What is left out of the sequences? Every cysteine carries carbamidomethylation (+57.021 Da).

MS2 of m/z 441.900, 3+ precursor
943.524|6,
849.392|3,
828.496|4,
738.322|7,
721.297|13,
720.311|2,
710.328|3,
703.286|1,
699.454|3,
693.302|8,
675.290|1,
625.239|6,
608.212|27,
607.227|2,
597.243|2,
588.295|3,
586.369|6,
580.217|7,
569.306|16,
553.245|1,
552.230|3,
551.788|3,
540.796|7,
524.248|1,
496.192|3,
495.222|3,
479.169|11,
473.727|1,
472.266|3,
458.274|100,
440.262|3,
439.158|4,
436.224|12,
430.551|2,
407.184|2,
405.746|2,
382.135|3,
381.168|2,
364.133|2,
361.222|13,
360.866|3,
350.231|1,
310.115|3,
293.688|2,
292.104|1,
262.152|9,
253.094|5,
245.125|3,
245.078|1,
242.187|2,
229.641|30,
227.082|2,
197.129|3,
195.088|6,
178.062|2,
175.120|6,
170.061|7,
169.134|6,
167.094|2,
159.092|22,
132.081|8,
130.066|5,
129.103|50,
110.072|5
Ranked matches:
  WGHDELKPVSR, probability 0.99
Modified residues: none | Intensity explained: 67% | Protein match: Endoplasmic reticulum mannosyl-oligosaccharide 1,2-alpha-mannosidase (MAN1B1, Q9UKM7) | Order taken from the database: none
Explained peaks: {"110.072": "imm(H)", "159.092": "imm(W)", "167.094": "int(GH-CO)", "169.134": "int(PV-CO)", "175.120": "y(1)", "195.088": "int(GH)", "197.129": "int(PV)", "229.641": "y(4)(2+)", "242.187": "int(LK)", "245.078": "int(DE)", "245.125": "y(2)-NH3", "253.094": "int(HD)", "262.152": "y(2)", "293.688": "y(5)(2+)", "310.115": "int(GHD)", "350.231": "y(6)(2+)", "360.866": "y(9)(3+)", "361.222": "y(3)", "381.168": "b(3)", "382.135": "int(HDE)", "405.746": "y(7)-H2O(2+)", "436.224": "parent-NH3(3+)", "439.158": "int(GHDE)", "440.262": "y(4)-H2O", "458.274": "y(4)", "472.266": "y(8)(2+)", "473.727": "b(8)-NH3(2+)", "495.222": "int(HDEL)", "496.192": "b(4)", "540.796": "y(9)(2+)", "569.306": "y(10)(2+)", "586.369": "y(5)", "597.243": "a(5)", "607.227": "b(5)-H2O", "625.239": "b(5)", "699.454": "y(6)", "710.328": "a(6)", "720.311": "b(6)-H2O", "738.322": "b(6)", "828.496": "y(7)", "849.392": "b(7)-NH3", "943.524": "y(8)"}

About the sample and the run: Derived from Homo sapiens. Tandem mass spectra were obtained by HCD.